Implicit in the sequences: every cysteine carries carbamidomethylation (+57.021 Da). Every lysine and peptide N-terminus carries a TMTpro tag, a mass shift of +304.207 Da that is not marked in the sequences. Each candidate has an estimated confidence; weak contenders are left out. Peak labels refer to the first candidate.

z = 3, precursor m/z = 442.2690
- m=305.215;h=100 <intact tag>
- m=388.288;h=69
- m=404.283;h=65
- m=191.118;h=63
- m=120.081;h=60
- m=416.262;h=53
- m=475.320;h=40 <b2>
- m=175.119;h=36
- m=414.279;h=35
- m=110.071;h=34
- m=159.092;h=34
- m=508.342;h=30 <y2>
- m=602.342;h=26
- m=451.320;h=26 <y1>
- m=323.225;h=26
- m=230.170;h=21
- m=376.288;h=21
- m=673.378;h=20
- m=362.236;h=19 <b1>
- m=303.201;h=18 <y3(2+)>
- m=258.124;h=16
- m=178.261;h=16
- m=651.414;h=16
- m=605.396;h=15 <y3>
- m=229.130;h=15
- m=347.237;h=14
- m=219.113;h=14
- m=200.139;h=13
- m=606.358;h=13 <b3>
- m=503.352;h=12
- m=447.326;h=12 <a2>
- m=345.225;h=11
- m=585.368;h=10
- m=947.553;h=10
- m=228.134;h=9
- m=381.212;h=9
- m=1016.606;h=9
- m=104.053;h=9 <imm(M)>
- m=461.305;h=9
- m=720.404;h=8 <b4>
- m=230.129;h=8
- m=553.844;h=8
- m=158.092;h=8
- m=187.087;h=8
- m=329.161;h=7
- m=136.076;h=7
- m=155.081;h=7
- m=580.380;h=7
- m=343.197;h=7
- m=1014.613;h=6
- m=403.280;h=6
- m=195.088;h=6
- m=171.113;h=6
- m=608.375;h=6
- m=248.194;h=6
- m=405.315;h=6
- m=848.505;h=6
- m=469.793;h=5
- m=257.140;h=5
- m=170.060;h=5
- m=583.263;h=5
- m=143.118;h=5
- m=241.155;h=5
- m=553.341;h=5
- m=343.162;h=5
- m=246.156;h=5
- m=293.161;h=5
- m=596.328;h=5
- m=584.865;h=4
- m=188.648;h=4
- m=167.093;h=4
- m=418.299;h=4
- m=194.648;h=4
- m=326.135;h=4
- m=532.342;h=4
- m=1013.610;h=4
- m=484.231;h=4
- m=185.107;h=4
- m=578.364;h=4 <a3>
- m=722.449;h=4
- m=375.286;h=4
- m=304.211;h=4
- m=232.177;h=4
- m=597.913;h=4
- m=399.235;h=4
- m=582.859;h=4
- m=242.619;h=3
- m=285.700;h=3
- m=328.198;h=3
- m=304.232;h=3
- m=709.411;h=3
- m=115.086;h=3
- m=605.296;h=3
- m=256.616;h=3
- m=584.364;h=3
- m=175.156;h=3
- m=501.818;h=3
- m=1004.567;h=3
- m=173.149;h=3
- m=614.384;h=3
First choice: GLMNPGK (probable, 90%)
PTMs: only the fixed ones
Theoretical neutral mass: 1323.7830 Da
Error: +1.6 ppm
Intensity explained: 22%
Cleavages seen: 6 of 6
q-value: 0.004
Protein: Probable D-lactate dehydrogenase, mitochondrial (Ldhd, Q7TNG8)
Residues: 476-482
Precursor neutral mass: 1323.785 Da

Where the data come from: Sample from Mus musculus. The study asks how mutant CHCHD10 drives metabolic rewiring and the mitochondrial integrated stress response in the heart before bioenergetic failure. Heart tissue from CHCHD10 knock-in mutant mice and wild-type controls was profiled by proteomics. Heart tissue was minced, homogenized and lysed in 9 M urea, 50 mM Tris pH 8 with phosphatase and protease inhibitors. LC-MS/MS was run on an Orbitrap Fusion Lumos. Recorded for this sample: material: heart. The digest was prepared with trypsin. Acquisition details: instrument Orbitrap Fusion Lumos, fragmentation HCD.